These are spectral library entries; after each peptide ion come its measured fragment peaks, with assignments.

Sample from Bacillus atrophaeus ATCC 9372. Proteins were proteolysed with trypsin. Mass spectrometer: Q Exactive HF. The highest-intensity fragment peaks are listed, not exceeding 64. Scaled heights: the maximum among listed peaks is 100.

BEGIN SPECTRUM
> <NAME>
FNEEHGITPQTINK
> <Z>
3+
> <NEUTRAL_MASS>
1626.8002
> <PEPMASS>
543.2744
120.0808 ... 100% (Imm-F)
129.0662 ... 5%
129.1024 ... 32% (y1-H2O)
130.0863 ... 8% (y1-NH3)
136.0755 ... 9%
143.1177 ... 91%
147.1124 ... 19% (y1)
155.0814 ... 7%
171.1126 ... 62%
185.1644 ... 22%
200.1030 ... 9%
213.1596 ... 13%
215.1387 ... 31%
217.0970 ... 9%
226.1188 ... 15%
239.1753 ... 4%
243.1334 ... 41%
244.1322 ... 9% (y2-NH3)
245.0926 ... 6% (b2-NH3)
258.1456 ... 6%
261.1554 ... 17% (y2)
262.1190 ... 8% (b2)
276.1559 ... 5%
284.1966 ... 12%
298.1394 ... 13%
309.1545 ... 5% (internal-TPQ-H2O)
327.1655 ... 6% (internal-TPQ)
342.1989 ... 9%
350.7022 ... 18% (y6++)
374.2391 ... 7% (y3)
391.6761 ... 6%
398.1769 ... 4%
400.1904 ... 12%
413.2375 ... 10%
444.2444 ... 100%
453.1705 ... 4% (internal-EEHG)
457.7538 ... 5%
475.2860 ... 13% (y4)
525.2745 ... 7%
537.2681 ... 4% (prec-H2O+++)
554.2939 ... 12% (internal-PQTIN)
554.8081 ... 7% (y10++)
555.2776 ... 25%
572.3019 ... 10%
586.3211 ... 5% (y5-NH3)
603.3438 ... 4% (y5)
649.2919 ... 4%
671.3717 ... 64%
673.3676 ... 7%
674.8423 ... 6% (y12-H2O++)
680.2974 ... 5%
700.3988 ... 37% (y6)
714.2848 ... 8% (b6)
720.3716 ... 8%
740.8687 ... 12% (y13++)
781.3433 ... 4%
782.3982 ... 12%
784.3820 ... 7%
785.3755 ... 15%
800.4136 ... 78%
913.4987 ... 53%
928.4097 ... 5% (b8)
971.5347 ... 8%
972.5504 ... 5%
END SPECTRUM
Probability correct: 99%

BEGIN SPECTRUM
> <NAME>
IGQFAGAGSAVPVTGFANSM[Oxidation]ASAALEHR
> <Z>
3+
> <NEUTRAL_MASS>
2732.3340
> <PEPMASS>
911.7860
188.1379 ... 13%
219.1122 ... 9% (internal-FA)
276.1332 ... 13% (internal-QF)
299.1709 ... 51% (b3)
312.1780 ... 34% (y2)
325.1868 ... 11%
333.1552 ... 14% (internal-GQF)
387.1620 ... 9%
398.2010 ... 9%
404.1910 ... 21% (internal-GQFA)
418.2427 ... 12%
425.2139 ... 13%
441.2193 ... 22% (y3)
472.2520 ... 25%
489.2781 ... 10% (a5)
515.2247 ... 10%
517.2751 ... 16% (b5)
544.2467 ... 9%
554.3000 ... 12% (y4)
574.2954 ... 9% (b6)
625.3324 ... 21% (y5)
627.3251 ... 9% (b7-H2O)
696.3738 ... 13% (y6)
739.3393 ... 11% (y14++)
757.8668 ... 12%
783.4077 ... 33% (y7)
784.3966 ... 9%
790.3657 ... 13%
854.4412 ... 26% (y8)
855.9280 ... 23% (y17-CH4SO++)
856.4359 ... 33% (y17-CH4SO++ isotope)
860.4260 ... 9% (b10)
878.9225 ... 10% (y17-H2O++)
879.4143 ... 14% (y17-NH3++)
880.9056 ... 18%
887.9296 ... 100% (y17++)
937.4737 ... 17% (y18++)
937.9579 ... 14%
941.4761 ... 20% (b11-H2O)
959.4809 ... 20% (b11)
960.4641 ... 14%
1001.4776 ... 14% (y9)
1024.5104 ... 10% (y10-CH4SO)
1045.0039 ... 11% (y21++)
1045.4990 ... 21% (y21++ isotope)
1077.0449 ... 11%
1077.5282 ... 14%
1088.5061 ... 21% (y10)
1109.5428 ... 18%
1112.5592 ... 9% (y24-CH4SO++)
1138.5647 ... 17% (b13-NH3)
1139.5524 ... 11%
1144.5509 ... 16% (y24++)
1202.5442 ... 24% (y11)
1209.5736 ... 13% (y25-NH3++)
1273.5946 ... 15% (y12)
1477.6674 ... 26% (y14)
1578.7157 ... 13% (y15)
1579.7288 ... 17% (y15 isotope)
1710.8381 ... 41% (y17-CH4SO)
1711.8184 ... 24%
1774.8485 ... 74% (y17)
1923.6143 ... 9%
2638.8799 ... 9%
END SPECTRUM
Probability correct: 99%

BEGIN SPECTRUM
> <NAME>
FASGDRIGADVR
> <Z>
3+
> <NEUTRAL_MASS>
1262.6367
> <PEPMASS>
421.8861
110.0713 ... 3%
112.0873 ... 2% (Imm-R-NH3)
120.0808 ... 100% (Imm-F)
129.1022 ... 8%
130.0863 ... 5%
136.0756 ... 5%
143.1183 ... 3%
145.0972 ... 7%
147.1125 ... 5%
158.0920 ... 3% (y1-NH3)
173.0922 ... 4%
175.1190 ... 15% (y1)
183.1113 ... 2%
191.1175 ... 24% (a2)
219.1122 ... 7% (b2)
274.1869 ... 79% (y2)
306.1482 ... 4% (b3)
308.1574 ... 2%
319.1715 ... 4%
327.8718 ... 2%
390.1479 ... 4%
392.6668 ... 12%
393.1592 ... 5%
393.7300 ... 3% (y7++)
413.6792 ... 9%
447.2291 ... 4%
472.2762 ... 2%
514.2766 ... 3% (y10-H2O++)
517.2755 ... 3% (y5)
523.2715 ... 19% (y10++)
549.7825 ... 6% (y11-H2O++)
558.7928 ... 12% (y11++)
584.2668 ... 4%
595.3028 ... 2%
630.3478 ... 3% (y6)
671.3411 ... 3%
772.3565 ... 35%
825.3774 ... 3%
843.3927 ... 18%
END SPECTRUM
Probability correct: 99%

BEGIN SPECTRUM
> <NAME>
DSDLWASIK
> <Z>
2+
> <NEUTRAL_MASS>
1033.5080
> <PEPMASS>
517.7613
72.0813 ... 9%
82.4861 ... 2%
84.0448 ... 2%
84.0810 ... 8% (Imm-K-NH3)
86.0968 ... 100% (Imm-L/I)
88.0395 ... 14% (a1)
102.0556 ... 2%
115.0504 ... 3%
120.0809 ... 15%
129.1021 ... 12% (y1-H2O)
130.0494 ... 9%
130.0656 ... 2%
130.0863 ... 7% (y1-NH3)
136.0753 ... 5%
147.1124 ... 17% (y1)
157.0605 ... 5%
159.0908 ... 8% (Imm-W)
173.1278 ... 3%
175.0709 ... 29% (a2)
175.1189 ... 2%
185.0546 ... 11% (b2-H2O)
185.1653 ... 2%
187.1443 ... 4%
199.1800 ... 45%
201.1229 ... 6% (y4-NH3++)
203.0656 ... 14% (b2)
219.1136 ... 3%
221.1292 ... 2%
227.1741 ... 9%
228.0973 ... 3%
246.1804 ... 3%
260.1974 ... 5% (y2)
282.0719 ... 3%
288.2002 ... 2%
298.2094 ... 3%
300.0818 ... 20% (b3-H2O)
300.1680 ... 2% (internal-LW)
318.0930 ... 21% (b3)
327.1460 ... 3% (internal-WAS-H2O)
343.1626 ... 2%
345.1567 ... 3% (internal-WAS)
347.2271 ... 12% (y3)
359.2642 ... 2%
377.1455 ... 3%
400.2537 ... 2% (y4-H2O)
415.1931 ... 3% (internal-DLW)
418.2643 ... 17% (y4)
431.1750 ... 2% (b4)
440.2267 ... 3%
448.1798 ... 10%
454.6748 ... 2%
533.2672 ... 3%
561.2630 ... 4%
588.3251 ... 2%
604.3426 ... 29% (y5)
652.2640 ... 2%
676.2811 ... 3%
691.3517 ... 2%
717.4274 ... 12% (y6)
735.4009 ... 5%
759.2446 ... 2%
806.4354 ... 22%
832.4543 ... 12% (y7)
919.5137 ... 4%
END SPECTRUM
Probability correct: 99%